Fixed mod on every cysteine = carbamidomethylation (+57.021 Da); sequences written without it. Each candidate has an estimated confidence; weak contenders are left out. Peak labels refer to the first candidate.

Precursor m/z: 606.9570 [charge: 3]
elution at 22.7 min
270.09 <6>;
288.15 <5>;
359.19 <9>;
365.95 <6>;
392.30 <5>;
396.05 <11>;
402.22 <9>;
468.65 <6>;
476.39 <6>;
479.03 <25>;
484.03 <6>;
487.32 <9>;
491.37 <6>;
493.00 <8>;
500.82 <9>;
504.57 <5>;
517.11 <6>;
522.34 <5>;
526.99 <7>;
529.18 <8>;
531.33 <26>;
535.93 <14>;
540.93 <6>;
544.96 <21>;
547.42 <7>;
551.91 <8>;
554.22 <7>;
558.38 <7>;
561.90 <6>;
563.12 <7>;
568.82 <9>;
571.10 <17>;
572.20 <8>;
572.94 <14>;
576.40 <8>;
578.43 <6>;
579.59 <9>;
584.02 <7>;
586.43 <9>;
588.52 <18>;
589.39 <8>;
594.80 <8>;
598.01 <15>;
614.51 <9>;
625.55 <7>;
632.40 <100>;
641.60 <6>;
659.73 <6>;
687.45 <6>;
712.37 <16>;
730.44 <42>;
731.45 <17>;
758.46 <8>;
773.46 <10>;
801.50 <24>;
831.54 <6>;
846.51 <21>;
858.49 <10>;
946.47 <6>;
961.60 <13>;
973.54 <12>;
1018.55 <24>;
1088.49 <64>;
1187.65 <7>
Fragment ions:
m/z 402.22: y3
m/z 531.33: y4
m/z 632.40: y5
m/z 731.45: y6
m/z 846.51: y7
m/z 961.60: y8
m/z 1018.55: y9
m/z 730.44: b8
m/z 801.50: b9
m/z 858.49: b10
m/z 973.54: b11
m/z 487.32: b11²⁺
m/z 1088.49: b12
m/z 544.96: b12²⁺
m/z 1187.65: b13
m/z 773.46: b16²⁺
m/z 500.82: y9-H2O²⁺
m/z 712.37: b8-H2O
m/z 392.30: b9-H2O²⁺
m/z 535.93: b12-H2O²⁺
Hits:
  AATRGDGTAGDDVTEQVR (0.99)
Modifications: none; Explained intensity: 56%; Cleavages seen: 9 of 17; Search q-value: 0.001; Observed mass: 1817.849 Da

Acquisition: Experimental condition: run type: fraction series; organism: Candidatus Nanohaloarchaeum antarcticus with Halorubrum lacusprofundi (enrichment co-culture); material: cells (whole cell protein extract); extract: SDS-PAGE gel slice, in-gel trypsin digest; fraction: gel slice above 315 kDa. Enzyme used for proteolysis: trypsin. Spectra were acquired on Orbitrap Fusion Lumos. Fragment tolerance: 0.5 m/z.